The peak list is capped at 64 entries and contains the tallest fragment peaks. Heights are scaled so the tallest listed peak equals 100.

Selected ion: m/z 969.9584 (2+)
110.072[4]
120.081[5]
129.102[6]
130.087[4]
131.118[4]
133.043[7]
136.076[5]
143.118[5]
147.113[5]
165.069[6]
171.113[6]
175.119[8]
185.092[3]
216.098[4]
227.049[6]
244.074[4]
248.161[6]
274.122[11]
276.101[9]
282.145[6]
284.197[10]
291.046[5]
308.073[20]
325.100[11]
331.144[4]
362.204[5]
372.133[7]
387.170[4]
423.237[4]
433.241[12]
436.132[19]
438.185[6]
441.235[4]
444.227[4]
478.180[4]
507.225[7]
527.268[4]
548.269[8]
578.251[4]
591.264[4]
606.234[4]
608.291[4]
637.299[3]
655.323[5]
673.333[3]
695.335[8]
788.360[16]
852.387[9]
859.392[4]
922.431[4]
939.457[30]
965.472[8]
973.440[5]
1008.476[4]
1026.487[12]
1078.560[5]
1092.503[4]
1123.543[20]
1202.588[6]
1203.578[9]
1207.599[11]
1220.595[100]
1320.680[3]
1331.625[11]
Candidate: GIIC[Carbamidomethyl]M[Oxidation]QPPSPFFDANTK
Confidence: 99%
Competing matches: none
Elemental formula: C86H131N21O26S2
Theoretical neutral mass: 1937.9016 Da
Backbone bonds with an ion: 14 of 16
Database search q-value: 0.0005
Protein match: Carboxylic ester hydrolase (SFRICE025689.2, A0A2H1WXB4)
Species: Spodoptera frugiperda
Residues whose order the peaks leave open: G1-I2, P10-F11
Assignments:
110.072[4] unassigned
120.081[5] imm F
129.102[6] y1-H2O
130.087[4] y1-NH3
131.118[4] unassigned
133.043[7] imm C(cam)
136.076[5] unassigned
143.118[5] a2
147.113[5] y1
165.069[6] unassigned
171.113[6] b2
175.119[8] unassigned
185.092[3] PS internal
216.098[4] NT internal
227.049[6] unassigned
244.074[4] unassigned
248.161[6] y2
274.122[11] IC[Carbamidomethyl] internal
276.101[9] M[Oxidation]Q internal
282.145[6] PPS internal
284.197[10] b3
291.046[5] unassigned
308.073[20] C[Carbamidomethyl]M[Oxidation] internal
325.100[11] unassigned
331.144[4] unassigned
362.204[5] y3
372.133[7] unassigned
387.170[4] unassigned
423.237[4] unassigned
433.241[12] y4
436.132[19] C[Carbamidomethyl]M[Oxidation]Q internal
438.185[6] unassigned
441.235[4] unassigned
444.227[4] b4
478.180[4] unassigned
507.225[7] PFFD internal
527.268[4] b5-CH4SO
548.269[8] y5
578.251[4] unassigned
591.264[4] b5
606.234[4] unassigned
608.291[4] unassigned
637.299[3] unassigned
655.323[5] b6-CH4SO
673.333[3] PPSPFF internal
695.335[8] y6
788.360[16] unassigned
852.387[9] unassigned
859.392[4] unassigned
922.431[4] y8-NH3
939.457[30] y8
965.472[8] unassigned
973.440[5] unassigned
1008.476[4] y9-H2O
1026.487[12] y9
1078.560[5] unassigned
1092.503[4] unassigned
1123.543[20] y10
1202.588[6] y11-H2O
1203.578[9] y11-NH3
1207.599[11] unassigned
1220.595[100] y11
1320.680[3] unassigned
1331.625[11] y12-NH3

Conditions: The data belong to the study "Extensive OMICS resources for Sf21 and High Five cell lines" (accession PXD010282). The study's record names Spodoptera frugiperda and Trichoplusia ni. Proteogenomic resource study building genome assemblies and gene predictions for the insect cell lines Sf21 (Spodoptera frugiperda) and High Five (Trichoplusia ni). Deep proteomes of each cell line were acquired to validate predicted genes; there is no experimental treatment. Experimental condition: strain: Sf21; material: cells; extract: tryptic peptides, high pH reversed-phase prefractionated; method: MaxQuant Andromeda peak list, HCD FTMS. Cleaved with trypsin. Fragment peaks have been charge-reduced to 1+ wherever their charge could be determined.